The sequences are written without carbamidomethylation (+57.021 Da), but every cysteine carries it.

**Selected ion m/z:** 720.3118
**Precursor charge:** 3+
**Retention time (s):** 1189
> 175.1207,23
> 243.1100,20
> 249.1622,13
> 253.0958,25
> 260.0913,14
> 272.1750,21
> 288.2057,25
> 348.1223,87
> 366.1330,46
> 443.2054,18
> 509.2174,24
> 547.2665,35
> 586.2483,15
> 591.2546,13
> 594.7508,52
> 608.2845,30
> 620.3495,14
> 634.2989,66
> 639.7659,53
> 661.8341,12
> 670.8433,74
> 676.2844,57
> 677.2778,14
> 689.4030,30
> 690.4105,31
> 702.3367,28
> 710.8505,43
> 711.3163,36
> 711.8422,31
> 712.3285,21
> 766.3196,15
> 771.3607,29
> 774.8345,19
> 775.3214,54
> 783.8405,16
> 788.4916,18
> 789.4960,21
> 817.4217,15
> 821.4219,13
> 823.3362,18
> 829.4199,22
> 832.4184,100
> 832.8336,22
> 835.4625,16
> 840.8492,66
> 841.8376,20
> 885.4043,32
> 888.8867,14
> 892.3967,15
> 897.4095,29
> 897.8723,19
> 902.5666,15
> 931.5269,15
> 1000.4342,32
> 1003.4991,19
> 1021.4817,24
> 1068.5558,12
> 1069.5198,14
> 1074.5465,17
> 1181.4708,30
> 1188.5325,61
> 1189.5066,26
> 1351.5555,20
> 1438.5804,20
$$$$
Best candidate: DSYLNQSYGMDNHSGGGGGSR
How sure: very strong
PTMs: none | Molecular formula: C86H127N29O35S | Explained intensity: 39% | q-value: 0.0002 | Protein match: DBIRD complex subunit ZNF326 (ZNF326, Q5BKZ1) | Position in protein: 50-70 | Protein's organism: Homo sapiens | Precursor neutral mass: 2157.914 Da
Ions assigned: 175.1207 y1, 348.1223 b3-18, 366.1330 b3, 443.2054 y10^2, 547.2665 y7, 594.7508 y13^2, 634.2989 y8, 676.2844 y14^2, 771.3607 y9, 774.8345 y16-18^2, 775.3214 y16-17^2, 783.8405 y16^2, 840.8492 y17^2, 885.4043 y10, 888.8867 y18-17^2, 897.4095 y18^2, 1000.4342 y11, 1351.5555 y14, 1438.5804 y15

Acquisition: Sample origin: Homo sapiens. The sample: strain: HK-2; material: cells. Enzyme: trypsin. The fragmentation method was HCD, and the measurements were made on Q Exactive.